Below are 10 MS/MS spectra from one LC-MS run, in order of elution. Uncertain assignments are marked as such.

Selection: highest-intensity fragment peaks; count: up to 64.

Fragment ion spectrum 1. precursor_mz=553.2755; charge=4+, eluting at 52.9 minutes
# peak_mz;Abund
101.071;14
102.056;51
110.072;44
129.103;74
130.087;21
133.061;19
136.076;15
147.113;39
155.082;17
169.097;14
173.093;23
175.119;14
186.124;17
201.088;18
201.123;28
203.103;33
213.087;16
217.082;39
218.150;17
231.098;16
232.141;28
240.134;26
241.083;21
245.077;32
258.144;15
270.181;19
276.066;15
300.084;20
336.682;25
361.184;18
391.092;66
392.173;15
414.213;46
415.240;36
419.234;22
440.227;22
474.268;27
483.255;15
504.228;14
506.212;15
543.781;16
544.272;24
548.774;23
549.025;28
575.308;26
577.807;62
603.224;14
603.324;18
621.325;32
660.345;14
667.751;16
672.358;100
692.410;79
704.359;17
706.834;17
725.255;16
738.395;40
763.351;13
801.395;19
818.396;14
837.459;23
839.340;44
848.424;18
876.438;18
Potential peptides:
1. QEEKPEDISPAK(cam)EPPTTEK, toss-up
Marked peaks:
101.071  a1
102.056  imm. E
129.103  y1-18
130.087  y1-17
147.113  y1
241.083  b2-17
258.144  y2-18
336.682  y6^2+
483.255  int. PAK(cam)E
548.774  p-18^4+
549.025  p-17^4+
575.308  y5
577.807  y10^2+
621.325  y11^2+
672.358  y6
801.395  y7
818.396  b14^2+
839.340  b7-17
848.424  y15^2+

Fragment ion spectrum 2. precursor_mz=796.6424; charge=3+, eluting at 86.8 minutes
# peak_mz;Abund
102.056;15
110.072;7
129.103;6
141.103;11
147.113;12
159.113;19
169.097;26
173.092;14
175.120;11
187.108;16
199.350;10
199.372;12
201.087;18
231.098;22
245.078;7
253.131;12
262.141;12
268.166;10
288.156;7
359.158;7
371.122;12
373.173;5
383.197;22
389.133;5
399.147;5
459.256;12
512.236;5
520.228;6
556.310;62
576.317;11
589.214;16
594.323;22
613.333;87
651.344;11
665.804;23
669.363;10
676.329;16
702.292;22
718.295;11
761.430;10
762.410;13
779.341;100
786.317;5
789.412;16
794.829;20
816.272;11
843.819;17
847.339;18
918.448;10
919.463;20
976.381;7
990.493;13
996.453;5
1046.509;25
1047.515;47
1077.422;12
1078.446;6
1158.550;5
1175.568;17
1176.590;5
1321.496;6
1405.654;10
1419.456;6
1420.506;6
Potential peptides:
1. AEDDSALPAVDETEES(ph)EEEDK, near certain
Intensity explained: 25% | Stretches of unproven order: A1-E2, D3-A6, P8-V10, D11-E15, S16-E17
Marked peaks:
102.056  imm. E
129.103  y1-18
147.113  y1
173.092  a2
201.087  b2
262.141  y2
268.166  int. PAV
373.173  y3-18
389.133  int. DDSA
512.236  int. PAVDE
520.228  y4
589.214  b6
702.292  b7
718.295  y6-98
794.829  y14-98^2+
816.272  y6
843.819  y14^2+
847.339  y7-98
976.381  y8-98
1077.422  y9-98
1321.496  y11-98
1419.456  y11

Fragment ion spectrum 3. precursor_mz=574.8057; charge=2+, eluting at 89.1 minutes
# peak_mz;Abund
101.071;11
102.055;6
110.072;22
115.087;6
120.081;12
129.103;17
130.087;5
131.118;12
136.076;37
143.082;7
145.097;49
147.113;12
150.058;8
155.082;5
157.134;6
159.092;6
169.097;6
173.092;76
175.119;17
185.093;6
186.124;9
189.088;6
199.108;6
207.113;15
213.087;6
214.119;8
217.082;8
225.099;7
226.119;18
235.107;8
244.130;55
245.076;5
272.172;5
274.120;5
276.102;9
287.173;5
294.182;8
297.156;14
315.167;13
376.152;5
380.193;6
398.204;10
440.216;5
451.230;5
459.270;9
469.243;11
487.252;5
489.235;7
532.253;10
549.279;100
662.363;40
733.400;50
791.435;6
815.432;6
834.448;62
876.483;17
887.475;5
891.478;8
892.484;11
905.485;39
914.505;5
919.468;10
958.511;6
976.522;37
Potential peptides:
1. TAAATALPSW(kyn)R, very likely
Intensity explained: 65% | Stretches of unproven order: T1-A2, P8-W10
Marked peaks:
115.087  int. AA-28
143.082  int. AA
145.097  a2
155.082  b2-18
159.092  imm. W
173.092  b2
175.119  y1
185.093  int. PS
214.119  int. AAA
226.119  b3-18
244.130  b3
287.173  a4
297.156  b4-18
315.167  b4
398.204  b5-18
469.243  b6-18
487.252  b6
532.253  y4-17
549.279  y4
662.363  y5
733.400  y6
834.448  y7
887.475  y8-18
905.485  y8
958.511  y9-18
976.522  y9

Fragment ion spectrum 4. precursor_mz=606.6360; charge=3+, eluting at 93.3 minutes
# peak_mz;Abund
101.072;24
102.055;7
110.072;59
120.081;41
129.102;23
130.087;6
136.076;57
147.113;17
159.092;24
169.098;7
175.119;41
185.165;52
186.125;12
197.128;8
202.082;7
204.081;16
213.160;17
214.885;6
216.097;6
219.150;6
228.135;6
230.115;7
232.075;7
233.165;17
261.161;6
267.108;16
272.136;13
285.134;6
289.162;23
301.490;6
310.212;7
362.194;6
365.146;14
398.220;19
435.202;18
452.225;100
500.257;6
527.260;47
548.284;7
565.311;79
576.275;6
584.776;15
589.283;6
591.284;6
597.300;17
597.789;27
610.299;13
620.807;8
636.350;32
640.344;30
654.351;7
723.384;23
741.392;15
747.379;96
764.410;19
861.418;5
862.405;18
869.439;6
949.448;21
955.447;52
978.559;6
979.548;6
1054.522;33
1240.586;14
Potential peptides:
1. IFHELTQSDQ(-nh3)ALYNR, long shot
Marked peaks:
101.072  imm. Q
102.055  imm. E
110.072  imm. H
120.081  imm. F
136.076  imm. Y
175.119  y1
216.097  int. QS
230.115  int. TQ
233.165  a2
261.161  b2
267.108  int. HE
272.136  y2-17
285.134  int. FH
289.162  y2
362.194  b6-18^2+
398.220  b3
435.202  y3-17
452.225  y3
527.260  b4
548.284  y4-17
565.311  y4
636.350  y5
640.344  b5
723.384  b6-18
741.392  b6
747.379  y6
862.405  y7
869.439  b7
949.448  y8

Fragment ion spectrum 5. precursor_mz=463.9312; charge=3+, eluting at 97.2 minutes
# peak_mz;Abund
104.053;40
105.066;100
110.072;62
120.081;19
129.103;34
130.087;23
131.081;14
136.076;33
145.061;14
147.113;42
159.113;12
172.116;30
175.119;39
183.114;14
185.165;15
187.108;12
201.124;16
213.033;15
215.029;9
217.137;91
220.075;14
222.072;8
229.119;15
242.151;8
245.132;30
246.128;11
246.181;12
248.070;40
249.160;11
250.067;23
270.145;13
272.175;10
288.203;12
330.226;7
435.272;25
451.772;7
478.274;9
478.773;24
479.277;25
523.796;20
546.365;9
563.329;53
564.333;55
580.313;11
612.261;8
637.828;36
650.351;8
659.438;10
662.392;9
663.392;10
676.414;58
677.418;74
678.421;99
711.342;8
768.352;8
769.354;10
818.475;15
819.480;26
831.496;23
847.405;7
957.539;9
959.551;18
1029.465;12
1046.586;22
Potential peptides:
1. MLVSGAGDIK(cam)LTK, likely
Marked peaks:
104.053  imm. M
129.103  y1-18
130.087  y1-17
147.113  y1
217.137  a2
245.132  b2
330.226  y5^2+
451.772  y8^2+
523.796  y10^2+
546.365  y4
564.333  y11-18^2+
659.438  y5
831.496  y7
959.551  y9
1046.586  y10

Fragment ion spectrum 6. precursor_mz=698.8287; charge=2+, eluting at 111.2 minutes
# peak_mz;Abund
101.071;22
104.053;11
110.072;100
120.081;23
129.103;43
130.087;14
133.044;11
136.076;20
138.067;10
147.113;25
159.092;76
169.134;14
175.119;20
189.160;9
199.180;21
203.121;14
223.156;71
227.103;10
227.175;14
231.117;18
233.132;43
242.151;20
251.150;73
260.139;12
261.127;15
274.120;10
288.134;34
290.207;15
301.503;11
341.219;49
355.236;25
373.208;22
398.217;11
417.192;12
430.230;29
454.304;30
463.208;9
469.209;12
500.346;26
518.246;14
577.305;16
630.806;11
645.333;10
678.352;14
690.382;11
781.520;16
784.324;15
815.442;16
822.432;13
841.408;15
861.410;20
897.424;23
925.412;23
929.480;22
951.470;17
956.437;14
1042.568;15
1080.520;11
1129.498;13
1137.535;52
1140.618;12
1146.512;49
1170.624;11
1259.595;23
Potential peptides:
1. HLW(kyn)DYTFGPEK, very likely
Intensity explained: 43% | Stretches of unproven order: T6-F7, P9-E10
Marked peaks:
110.072  imm. H
120.081  imm. F
129.103  y1-18
130.087  y1-17
136.076  imm. Y
147.113  y1
159.092  imm. W
223.156  a2
227.103  int. PE
251.150  b2
373.208  y3
430.230  y4
469.209  int. YTFG
678.352  y6
841.408  y7
956.437  y8
1146.512  y9
1259.595  y10

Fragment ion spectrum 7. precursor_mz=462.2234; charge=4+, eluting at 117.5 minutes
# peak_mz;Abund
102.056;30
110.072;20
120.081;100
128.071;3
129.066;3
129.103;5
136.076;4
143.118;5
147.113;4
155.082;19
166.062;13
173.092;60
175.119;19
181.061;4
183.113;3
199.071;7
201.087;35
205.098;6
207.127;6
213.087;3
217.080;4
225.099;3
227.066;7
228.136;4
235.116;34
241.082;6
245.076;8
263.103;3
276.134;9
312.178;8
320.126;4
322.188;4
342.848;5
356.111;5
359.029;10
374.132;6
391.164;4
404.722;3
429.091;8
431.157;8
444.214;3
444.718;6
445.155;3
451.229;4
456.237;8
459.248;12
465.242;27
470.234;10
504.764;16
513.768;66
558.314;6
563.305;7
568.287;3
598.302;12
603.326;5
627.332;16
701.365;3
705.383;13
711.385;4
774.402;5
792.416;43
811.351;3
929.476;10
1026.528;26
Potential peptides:
1. AEEDFGAVPHSFVFHR with an M+1 precursor, near certain
Intensity explained: 74% | Stretches of unproven order: E3-D4, G6-A7
Marked peaks:
102.056  imm. E
110.072  imm. H
120.081  imm. F
129.066  int. GA
173.092  a2
175.119  y1
201.087  b2
205.098  int. FG
217.080  int. ED-28
225.099  int. HS
227.066  int. ED-18
228.136  int. GAV
245.076  int. ED
263.103  int. DF
276.134  int. FGA
312.178  y2
320.126  int. DFG
342.848  y8^3+
391.164  int. DFGA
444.214  y15^4+
445.155  b4
456.237  y7-18^2+
459.248  y3
465.242  y7^2+
504.764  y8-18^2+
513.768  y8^2+
558.314  y4
563.305  y9^2+
568.287  int. PHSFV
627.332  y11^2+
705.383  y5
774.402  y6-18
792.416  y6
929.476  y7
1026.528  y8

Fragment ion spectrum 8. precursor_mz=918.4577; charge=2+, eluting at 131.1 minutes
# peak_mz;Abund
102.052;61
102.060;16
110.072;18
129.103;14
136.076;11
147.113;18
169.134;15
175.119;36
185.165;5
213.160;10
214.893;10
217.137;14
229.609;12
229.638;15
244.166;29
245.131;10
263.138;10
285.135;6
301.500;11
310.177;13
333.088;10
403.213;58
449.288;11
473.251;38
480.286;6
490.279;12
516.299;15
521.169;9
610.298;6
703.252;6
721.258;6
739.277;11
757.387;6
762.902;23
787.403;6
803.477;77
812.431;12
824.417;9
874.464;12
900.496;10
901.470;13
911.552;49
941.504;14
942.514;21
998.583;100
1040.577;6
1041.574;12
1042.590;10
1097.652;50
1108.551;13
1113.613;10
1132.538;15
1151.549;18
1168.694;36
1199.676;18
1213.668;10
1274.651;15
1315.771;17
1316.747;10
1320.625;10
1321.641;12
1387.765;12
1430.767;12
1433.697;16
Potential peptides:
1. STGC(cam)DFAVSPK(cam)LIPMR, likely
Marked peaks:
175.119  y1
333.088  int. GC(cam)D
403.213  y3
516.299  y4
521.169  b5
721.258  b7-18
739.277  b7
787.403  y13-17^2+
824.417  y14^2+
911.552  y7
998.583  y8
1097.652  y9
1168.694  y10
1315.771  y11
1320.625  b12
1430.767  y12
1433.697  b13

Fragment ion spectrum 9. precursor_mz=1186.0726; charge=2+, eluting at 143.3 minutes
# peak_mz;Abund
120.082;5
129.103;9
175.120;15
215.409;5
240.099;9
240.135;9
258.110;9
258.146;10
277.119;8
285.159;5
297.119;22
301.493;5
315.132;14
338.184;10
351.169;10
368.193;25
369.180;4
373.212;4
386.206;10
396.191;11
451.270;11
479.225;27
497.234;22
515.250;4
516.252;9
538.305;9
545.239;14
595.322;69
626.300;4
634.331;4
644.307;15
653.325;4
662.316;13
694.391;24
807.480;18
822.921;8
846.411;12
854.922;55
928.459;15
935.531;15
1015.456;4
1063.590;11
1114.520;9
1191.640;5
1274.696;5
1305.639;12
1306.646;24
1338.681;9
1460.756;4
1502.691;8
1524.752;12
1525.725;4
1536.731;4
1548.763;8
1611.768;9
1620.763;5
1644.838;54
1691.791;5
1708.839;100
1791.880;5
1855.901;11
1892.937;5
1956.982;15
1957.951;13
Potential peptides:
1. EQGVTFPSGEM(ox)QQQLVGSLYR with an M+1 precursor, near certain
Intensity explained: 75% | Stretches of unproven order: E1-Q2, G9-E10
Marked peaks:
120.082  imm. F
175.120  y1
240.099  b2-18
240.135  int. GVT-18
258.110  b2
258.146  int. GVT
285.159  int. QGV
297.119  b3-18
315.132  b3
338.184  y2
386.206  int. QGVT
396.191  b4-18
451.270  y3
497.234  b5-18
515.250  b5
516.252  b5 13C
538.305  y4
595.322  y5
644.307  b6-18
662.316  b6
694.391  y6
807.480  y7
822.921  y15-64^2+
846.411  b8
854.922  y15^2+
928.459  y16^2+
935.531  y8
1015.456  b10-17
1063.590  y9
1191.640  y10
1274.696  y11-64
1338.681  y11
1460.756  y13-64
1524.752  y13
1611.768  y14
1644.838  y15-64
1691.791  y15-17
1708.839  y15
1855.901  y16
1956.982  y17

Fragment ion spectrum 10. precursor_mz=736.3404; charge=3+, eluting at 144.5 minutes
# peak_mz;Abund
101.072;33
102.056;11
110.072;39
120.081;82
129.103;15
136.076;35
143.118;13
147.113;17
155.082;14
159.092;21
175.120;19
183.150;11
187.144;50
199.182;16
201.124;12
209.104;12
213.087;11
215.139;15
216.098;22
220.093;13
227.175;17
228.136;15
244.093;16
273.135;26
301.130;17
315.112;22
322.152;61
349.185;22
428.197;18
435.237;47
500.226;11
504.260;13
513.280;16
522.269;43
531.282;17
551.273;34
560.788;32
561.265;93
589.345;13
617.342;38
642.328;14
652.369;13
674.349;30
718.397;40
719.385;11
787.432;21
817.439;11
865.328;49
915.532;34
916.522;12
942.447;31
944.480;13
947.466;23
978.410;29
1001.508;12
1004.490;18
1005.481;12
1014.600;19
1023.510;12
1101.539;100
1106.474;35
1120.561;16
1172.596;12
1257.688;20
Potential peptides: not identified

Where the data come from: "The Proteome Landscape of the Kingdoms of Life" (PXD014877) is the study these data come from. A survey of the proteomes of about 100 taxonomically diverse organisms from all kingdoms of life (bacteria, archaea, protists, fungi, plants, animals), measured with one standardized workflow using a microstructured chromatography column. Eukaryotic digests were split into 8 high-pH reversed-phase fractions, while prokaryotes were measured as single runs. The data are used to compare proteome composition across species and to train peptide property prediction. Sample details: organism: Gallus gallus; fraction: high-pH fraction 7. The protease here was trypsin. These are HCD spectra acquired on Q Exactive.